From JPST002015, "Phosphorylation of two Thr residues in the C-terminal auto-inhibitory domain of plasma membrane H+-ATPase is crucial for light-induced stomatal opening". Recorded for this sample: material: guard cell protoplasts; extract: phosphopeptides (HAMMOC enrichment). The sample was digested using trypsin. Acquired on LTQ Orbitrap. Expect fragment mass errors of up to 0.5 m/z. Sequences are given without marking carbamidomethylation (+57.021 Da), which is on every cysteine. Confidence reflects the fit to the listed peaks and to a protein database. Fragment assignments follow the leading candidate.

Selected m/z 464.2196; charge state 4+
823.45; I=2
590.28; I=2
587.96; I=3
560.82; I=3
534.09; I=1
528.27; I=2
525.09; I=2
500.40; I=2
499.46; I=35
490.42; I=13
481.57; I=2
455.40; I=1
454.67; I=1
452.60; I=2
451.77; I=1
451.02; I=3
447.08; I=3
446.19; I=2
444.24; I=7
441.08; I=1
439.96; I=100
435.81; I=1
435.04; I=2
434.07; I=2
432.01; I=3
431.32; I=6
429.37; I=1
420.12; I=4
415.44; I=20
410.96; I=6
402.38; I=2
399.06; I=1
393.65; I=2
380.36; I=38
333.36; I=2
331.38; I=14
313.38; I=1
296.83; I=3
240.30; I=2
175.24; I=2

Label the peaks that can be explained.
- y6²⁺, 402.38
- y7²⁺ +P, 451.02
- y8²⁺ +P, 499.46
- y8-H2O²⁺, 490.42
- b4-H3PO4²⁺, 240.30
- b5-H3PO4²⁺, 296.83
- b6-H3PO4²⁺, 380.36
- precursor-H3PO4⁴⁺, 439.96

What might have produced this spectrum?
1. RRPS(ph)LS(ph)PPPPYRDR, probability 0.99